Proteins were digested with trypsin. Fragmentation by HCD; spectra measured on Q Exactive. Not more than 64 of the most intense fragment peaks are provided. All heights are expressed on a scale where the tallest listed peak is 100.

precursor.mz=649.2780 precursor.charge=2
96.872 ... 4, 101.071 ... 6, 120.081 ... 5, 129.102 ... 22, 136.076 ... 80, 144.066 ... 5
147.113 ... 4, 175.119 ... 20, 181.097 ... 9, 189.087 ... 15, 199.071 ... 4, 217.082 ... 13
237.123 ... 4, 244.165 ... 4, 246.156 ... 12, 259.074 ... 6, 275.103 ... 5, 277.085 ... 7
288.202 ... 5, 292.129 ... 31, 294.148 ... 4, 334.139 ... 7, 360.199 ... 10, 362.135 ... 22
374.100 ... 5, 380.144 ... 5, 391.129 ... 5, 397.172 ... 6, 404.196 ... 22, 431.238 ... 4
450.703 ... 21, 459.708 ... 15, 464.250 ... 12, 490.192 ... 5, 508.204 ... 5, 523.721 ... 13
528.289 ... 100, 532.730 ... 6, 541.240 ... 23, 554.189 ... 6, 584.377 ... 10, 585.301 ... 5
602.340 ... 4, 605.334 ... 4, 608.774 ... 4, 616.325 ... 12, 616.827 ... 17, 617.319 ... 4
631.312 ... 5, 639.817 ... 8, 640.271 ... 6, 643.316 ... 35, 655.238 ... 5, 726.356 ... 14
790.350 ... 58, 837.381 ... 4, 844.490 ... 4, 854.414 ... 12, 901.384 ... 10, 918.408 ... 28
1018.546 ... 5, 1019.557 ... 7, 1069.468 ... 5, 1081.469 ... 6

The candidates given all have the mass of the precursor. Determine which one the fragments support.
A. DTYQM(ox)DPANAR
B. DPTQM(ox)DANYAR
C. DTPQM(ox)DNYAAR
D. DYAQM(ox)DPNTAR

It is A, DTYQM(ox)DPANAR. Compare the matched b and y ions: 15 for A, 2 for B, 5 for C and 2 for D.

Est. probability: 99%
What each peak is: 528.289 -> y5, 136.076 -> imm Y, 790.350 -> y7, 643.316 -> y6, 292.129 -> internal YQ, 918.408 -> y8, 541.240 -> y9^2+, 362.135 -> b3-H2O, 450.703 -> y8-H2O^2+, 175.119 -> y1, 189.087 -> a2, 459.708 -> y8^2+, 726.356 -> y7-CH4SO, 217.082 -> b2, 246.156 -> y2, 854.414 -> y8-CH4SO, 901.384 -> y8-NH3, 360.199 -> y3, 532.730 -> y9-NH3^2+, 101.071 -> imm Q, 640.271 -> parent-H2O^2+, 554.189 -> internal YQM(ox)D, 1081.469 -> y9, 508.204 -> b4, 490.192 -> b4-H2O, 655.238 -> b5, 391.129 -> internal QM(ox)D, 380.144 -> b3, 431.238 -> y4, 199.071 -> b2-H2O